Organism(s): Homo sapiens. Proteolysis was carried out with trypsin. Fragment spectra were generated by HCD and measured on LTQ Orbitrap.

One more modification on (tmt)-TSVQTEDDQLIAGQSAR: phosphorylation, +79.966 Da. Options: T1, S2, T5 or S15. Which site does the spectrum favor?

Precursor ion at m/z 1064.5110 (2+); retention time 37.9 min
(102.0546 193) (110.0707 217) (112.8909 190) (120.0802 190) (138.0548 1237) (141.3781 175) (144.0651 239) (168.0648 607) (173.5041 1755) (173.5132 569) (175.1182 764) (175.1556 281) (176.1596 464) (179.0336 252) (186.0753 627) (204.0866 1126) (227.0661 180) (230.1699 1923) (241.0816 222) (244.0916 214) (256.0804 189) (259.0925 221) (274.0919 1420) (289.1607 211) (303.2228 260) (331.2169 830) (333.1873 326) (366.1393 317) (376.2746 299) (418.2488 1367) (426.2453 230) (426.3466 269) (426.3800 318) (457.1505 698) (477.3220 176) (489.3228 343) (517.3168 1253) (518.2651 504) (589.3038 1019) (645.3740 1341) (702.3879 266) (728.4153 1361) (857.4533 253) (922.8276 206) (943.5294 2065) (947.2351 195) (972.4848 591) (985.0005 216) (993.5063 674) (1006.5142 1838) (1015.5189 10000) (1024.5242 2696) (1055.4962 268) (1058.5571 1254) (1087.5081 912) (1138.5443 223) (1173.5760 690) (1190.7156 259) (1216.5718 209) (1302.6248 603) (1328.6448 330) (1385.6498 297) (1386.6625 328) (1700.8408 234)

b2 at 418.2488, b3 at 517.3168 and b4 at 645.3740: consistent with T5, not with S2. ion(s): b2 at 418.2488, b3 at 517.3168 and b4 at 645.3740 | fits: T5 | does not fit: T1. Evidence: y6 at 589.3038, y9 at 943.5294 and y10 at 1058.5571. Fits T5. Does not fit S15. T5 is the site: (tmt)-TSVQT(ph)EDDQLIAGQSAR.

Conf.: almost certain, 99%
Peak annotations: y1 (175.1182) | y3 (333.1873) | y5 (518.2651) | y6 (589.3038) | y7 (702.3879) | y9 (943.5294) | y10 (1058.5571) | y11 (1173.5760) | y12 (1302.6248) | b1 (331.2169) | b2 (418.2488) | b3 (517.3168) | b4 (645.3740) | y13-H3PO4 (1385.6498) | b5-H3PO4 (728.4153) | b6-H3PO4 (857.4533) | b7-H3PO4 (972.4848) | b8-H3PO4 (1087.5081) | b10-H3PO4 (1328.6448) | a1 (303.2228) | a3 (489.3228) | prec-H3PO4++ (1015.5189) | prec-H2O++ (1055.4962) | internal-DQ (244.0916) | imm E (102.0546) | whole tag (230.1699) | y13-H3PO4 isotope (1386.6625)